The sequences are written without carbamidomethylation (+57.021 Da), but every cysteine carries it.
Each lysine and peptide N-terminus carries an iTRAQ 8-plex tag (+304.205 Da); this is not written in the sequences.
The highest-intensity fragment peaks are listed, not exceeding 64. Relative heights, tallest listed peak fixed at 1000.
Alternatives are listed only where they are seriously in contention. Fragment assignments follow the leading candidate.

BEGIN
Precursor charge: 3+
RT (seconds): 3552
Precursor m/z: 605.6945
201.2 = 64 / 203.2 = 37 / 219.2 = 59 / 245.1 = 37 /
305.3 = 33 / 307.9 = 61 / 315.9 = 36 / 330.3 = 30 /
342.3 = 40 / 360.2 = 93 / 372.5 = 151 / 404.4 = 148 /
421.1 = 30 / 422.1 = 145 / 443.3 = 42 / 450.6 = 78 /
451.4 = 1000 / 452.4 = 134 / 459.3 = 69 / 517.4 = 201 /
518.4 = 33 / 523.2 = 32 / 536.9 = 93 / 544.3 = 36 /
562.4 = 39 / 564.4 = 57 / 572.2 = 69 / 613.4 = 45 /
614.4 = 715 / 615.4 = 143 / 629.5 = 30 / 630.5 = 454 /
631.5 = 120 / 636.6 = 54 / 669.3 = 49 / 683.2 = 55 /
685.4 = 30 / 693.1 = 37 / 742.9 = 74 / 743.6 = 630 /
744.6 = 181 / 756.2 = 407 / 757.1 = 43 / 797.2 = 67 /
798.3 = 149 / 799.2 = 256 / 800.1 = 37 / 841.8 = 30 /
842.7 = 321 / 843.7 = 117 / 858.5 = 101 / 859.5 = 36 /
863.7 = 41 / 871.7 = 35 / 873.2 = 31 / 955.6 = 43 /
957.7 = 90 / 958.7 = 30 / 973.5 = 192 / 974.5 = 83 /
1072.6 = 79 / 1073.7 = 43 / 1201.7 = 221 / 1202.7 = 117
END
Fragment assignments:
| m/z | ion |
|---|---|
| 451.4 | y1 +K |
| 614.4 | y2 +Y |
| 307.9 | y2^2 |
| 858.5 | y4 +DE |
| 973.5 | y5 +D |
| 404.4 | b1 +V |
| 517.4 | b2 +L |
| 630.5 | b3 +L |
| 743.6 | b4 +L |
| 842.7 | b5 +V |
| 422.1 | b5^2 |
| 957.7 | b6 +D |
| 1201.7 | b8 +DE |
| 683.2 | b9^2 +Y |
| 372.5 | y3^2 or b4^2 |
| 536.9 | y6^2 or b7^2 |
| 452.4 | y1 isotope |
| 518.4 | b2 isotope |
| 615.4 | y2 isotope |
| 631.5 | b3 isotope |
| 744.6 | b4 isotope |
| 843.7 | b5 isotope |
| 859.5 | y4 isotope |
| 958.7 | b6 isotope |
| 974.5 | y5 isotope |
| 1202.7 | b8 isotope |
Proposed peptide: VLLLVDDEYK
Confidence: secure, 99%
Next best: n/a
Modified residues: only the fixed ones
Molecular formula: C70[13C]14H139N17[15N]2O24
Monoisotopic mass: 1814.0651 Da
Precursor mass error: -1.9 ppm
Intensity explained: 69%
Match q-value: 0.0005
Neutral mass: 1814.062 Da

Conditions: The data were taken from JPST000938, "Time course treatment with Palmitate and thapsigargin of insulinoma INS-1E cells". Taxon: Rattus rattus. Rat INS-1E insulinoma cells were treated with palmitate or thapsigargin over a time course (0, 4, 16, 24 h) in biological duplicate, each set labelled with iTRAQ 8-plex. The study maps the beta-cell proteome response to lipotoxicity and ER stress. Sample conditions: material: INS-1E insulinoma cells; strain: INS-1E. Peptides were produced with trypsin as the protease. The instrument in this experiment was LTQ Orbitrap Velos; ions were fragmented by CID. The fragment scans are low resolution (about ±0.5 m/z).